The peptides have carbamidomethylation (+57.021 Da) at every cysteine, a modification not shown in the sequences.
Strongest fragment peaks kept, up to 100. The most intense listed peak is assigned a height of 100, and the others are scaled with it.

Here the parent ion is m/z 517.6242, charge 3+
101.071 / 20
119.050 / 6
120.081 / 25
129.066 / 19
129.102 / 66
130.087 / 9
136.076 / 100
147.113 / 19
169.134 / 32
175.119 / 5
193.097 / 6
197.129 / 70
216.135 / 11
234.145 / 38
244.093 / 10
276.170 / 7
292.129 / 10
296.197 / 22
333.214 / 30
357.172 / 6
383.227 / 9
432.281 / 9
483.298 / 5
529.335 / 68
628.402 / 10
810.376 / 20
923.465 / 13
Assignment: AGYFKDQIVPVVSK (99%)
Modifications: none | Molecular formula: C73H115N17O20 | Monoisotopic mass: 1549.8504 Da | Source protein: Beta-ketothiolase BktB (bktB, Q0KBP1) | Protein positions: 193-206 | Protein's organism: Cupriavidus necator | Order not shown by the fragments: A1-G2, F4-Q7
Assignments:
ion	m/z
a2	101.071
immonium F	120.081
b2	129.066
y1-H2O	129.102
y1-NH3	130.087
immonium Y	136.076
y1	147.113
internal VP-CO	169.134
internal VP	197.129
y2-H2O	216.135
y2	234.145
internal DQ	244.093
internal FK	276.170
b3	292.129
internal VPV	296.197
y3	333.214
internal PVVS	383.227
y4	432.281
y5	529.335
y6	628.402
b7	810.376
b8	923.465

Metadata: Sample source (organism): Cupriavidus necator H16. Conditions of this sample: strain: Re2058/pCB113 (derived from H16); material: promoter pull-down eluate from crude protein extract; medium: mineral salts medium with canola oil and urea; treatment: promoter DNA pull-down. Proteolysis was carried out with trypsin. Source instrument: Q Exactive HF. Fragment peaks have been charge-reduced to 1+ wherever their charge could be determined.